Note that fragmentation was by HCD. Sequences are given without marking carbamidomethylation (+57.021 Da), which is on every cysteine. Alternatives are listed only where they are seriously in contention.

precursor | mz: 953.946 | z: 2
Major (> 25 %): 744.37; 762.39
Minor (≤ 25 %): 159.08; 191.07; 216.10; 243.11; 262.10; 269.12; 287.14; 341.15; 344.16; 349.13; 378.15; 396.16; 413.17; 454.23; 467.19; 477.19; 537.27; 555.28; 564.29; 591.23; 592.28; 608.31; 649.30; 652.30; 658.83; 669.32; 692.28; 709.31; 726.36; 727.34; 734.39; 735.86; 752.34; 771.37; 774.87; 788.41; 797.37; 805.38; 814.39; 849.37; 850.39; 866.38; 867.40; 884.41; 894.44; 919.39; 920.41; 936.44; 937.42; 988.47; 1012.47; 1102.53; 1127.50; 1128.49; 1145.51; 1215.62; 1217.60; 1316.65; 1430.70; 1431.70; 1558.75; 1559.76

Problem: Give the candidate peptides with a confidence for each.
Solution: HGSNPVGLPENLTNGASAGN[Deamidated]
Confidence: very high, 99%

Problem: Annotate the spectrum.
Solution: 762.39 (b8); 744.37 (b15^2); 592.28 (b6); 1145.51 (y12); 396.16 (b4); 734.39 (a8); 1215.62 (b12); 191.07 (y2); 349.13 (y4); 649.30 (b7); 1559.76 (b16 iso1); 591.23 (y7); 341.15 (int(PEN)); 1316.65 (b13); 608.31 (b12^2); 1128.49 (y12-NH3); 1431.70 (b14 iso1); 692.28 (y8); 159.08 (int(AS)); 1430.70 (b14); 216.10 (int(TN)); 735.86 (b15-NH3^2); 1558.75 (b16); 1102.53 (b11); 988.47 (b10); 564.29 (a6); 262.10 (y3); 1127.50 (y12-H2O); 850.39 (b18-NH3^2); 378.15 (b4-H2O); 658.83 (b13^2); 344.16 (int(TNGA)); 477.19 (y6); 555.28 (int(PENLT)); 454.23 (int(LPEN)); 287.14 (int(GASA)); 243.11 (int(NGA)); 771.37 (b16-NH3^2); 814.39 (b17-H2O^2); 669.32 (int(PENLTN))

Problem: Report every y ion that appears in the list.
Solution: y2, y3, y4, y6, y7, y8 and y12.

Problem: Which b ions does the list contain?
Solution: b4, b6, b7, b8, b10, b11, b12, b13, b14, b15 and b16.